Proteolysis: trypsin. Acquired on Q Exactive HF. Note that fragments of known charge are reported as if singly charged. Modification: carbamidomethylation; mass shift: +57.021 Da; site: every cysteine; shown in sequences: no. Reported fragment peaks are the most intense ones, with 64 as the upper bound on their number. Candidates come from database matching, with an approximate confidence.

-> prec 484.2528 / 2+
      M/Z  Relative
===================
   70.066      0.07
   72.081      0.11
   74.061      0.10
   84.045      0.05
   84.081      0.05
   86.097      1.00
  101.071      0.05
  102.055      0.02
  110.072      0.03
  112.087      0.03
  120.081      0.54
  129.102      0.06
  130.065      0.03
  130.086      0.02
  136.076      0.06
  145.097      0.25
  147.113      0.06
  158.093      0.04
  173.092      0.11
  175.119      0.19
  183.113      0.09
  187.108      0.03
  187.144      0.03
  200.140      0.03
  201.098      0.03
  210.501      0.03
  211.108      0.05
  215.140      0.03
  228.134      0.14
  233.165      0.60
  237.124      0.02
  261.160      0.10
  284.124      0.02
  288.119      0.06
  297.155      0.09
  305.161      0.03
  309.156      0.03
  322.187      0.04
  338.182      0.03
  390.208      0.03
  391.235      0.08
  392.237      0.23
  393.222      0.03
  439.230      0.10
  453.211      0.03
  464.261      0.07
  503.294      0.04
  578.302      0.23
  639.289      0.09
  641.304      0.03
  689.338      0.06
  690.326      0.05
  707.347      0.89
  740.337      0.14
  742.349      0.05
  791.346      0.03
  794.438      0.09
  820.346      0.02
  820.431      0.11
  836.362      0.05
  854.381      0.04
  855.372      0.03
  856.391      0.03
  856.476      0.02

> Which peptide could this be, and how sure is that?
FIENAAFR
Estimated confidence: very strong, 99%

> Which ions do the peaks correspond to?
175.12 y1
322.19 y2
393.22 y3
464.26 y4
578.30 y5
707.35 y6
820.43 y7
261.16 b2
158.09 y1-NH3
305.16 y2-NH3
689.34 y6-H2O
690.33 y6-NH3
233.17 a2
84.05 immonium E-H2O
86.10 immonium L/I
102.06 immonium E
112.09 immonium R-NH3
120.08 immonium F

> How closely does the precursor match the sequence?
The error is -1.3 ppm relative to the theoretical m/z of 484.2534.

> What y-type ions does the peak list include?
y1, y2, y3, y4, y5, y6 and y7.

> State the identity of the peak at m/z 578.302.
Ion y5 is the peak at m/z 578.302: the last 5 residues (NAAFR), charge 1+.

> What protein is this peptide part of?
histidine kinase (NVIE_026350, A0A060HK76), residues 234 to 241.